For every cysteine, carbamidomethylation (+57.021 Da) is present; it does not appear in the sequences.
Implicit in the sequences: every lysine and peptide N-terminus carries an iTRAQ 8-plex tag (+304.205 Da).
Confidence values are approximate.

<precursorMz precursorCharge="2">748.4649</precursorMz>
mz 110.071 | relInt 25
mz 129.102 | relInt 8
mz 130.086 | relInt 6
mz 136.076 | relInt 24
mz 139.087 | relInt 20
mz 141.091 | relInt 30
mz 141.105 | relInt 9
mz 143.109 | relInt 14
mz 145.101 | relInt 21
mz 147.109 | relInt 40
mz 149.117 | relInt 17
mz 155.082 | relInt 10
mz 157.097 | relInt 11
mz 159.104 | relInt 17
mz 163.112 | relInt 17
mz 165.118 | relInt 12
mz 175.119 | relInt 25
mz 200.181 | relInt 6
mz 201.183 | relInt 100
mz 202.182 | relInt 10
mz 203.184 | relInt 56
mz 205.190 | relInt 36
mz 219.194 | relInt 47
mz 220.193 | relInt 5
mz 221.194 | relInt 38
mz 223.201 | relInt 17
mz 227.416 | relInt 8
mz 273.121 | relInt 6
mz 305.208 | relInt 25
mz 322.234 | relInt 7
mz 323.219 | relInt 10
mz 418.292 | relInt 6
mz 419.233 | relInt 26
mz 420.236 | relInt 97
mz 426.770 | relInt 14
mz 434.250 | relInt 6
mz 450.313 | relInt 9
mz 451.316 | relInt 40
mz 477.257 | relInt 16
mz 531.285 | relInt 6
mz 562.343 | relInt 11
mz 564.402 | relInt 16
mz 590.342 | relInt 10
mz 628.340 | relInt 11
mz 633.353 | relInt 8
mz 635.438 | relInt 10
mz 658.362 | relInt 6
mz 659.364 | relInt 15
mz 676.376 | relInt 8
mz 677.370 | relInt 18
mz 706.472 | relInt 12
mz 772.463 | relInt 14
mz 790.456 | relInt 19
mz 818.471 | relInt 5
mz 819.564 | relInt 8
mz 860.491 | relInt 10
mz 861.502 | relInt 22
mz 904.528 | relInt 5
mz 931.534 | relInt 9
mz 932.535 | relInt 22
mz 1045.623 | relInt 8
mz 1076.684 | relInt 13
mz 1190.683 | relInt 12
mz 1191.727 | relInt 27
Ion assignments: y1 (451.316); y2 (564.402); y3 (635.438); y4 (706.472); y5 (819.564); y8 (1076.684); b1 (420.236); b2 (477.257); b3 (590.342); b4 (677.370); b5 (790.456); b6 (861.502); b7 (932.535); b8 (1045.623); b4-18 (659.364); b5-18 (772.463); a3 (562.343)
Suggested sequence: N(+0.98)GLSLAALK
P(correct): 99%
Calculated monoisotopic mass: 1494.9231 Da
Protein's organism: Capra hircus
Precursor neutral mass: 1494.915 Da
Order not fixed by the main ion series: none

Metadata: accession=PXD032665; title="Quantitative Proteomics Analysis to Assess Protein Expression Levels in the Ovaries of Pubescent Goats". The material is from Capra hircus. Sample details: strain: Anhui white goat; material: ovary; itraq mix: prepubertal and pubertal ovaries. The sample was digested using trypsin. Instrument | Q Exactive HF.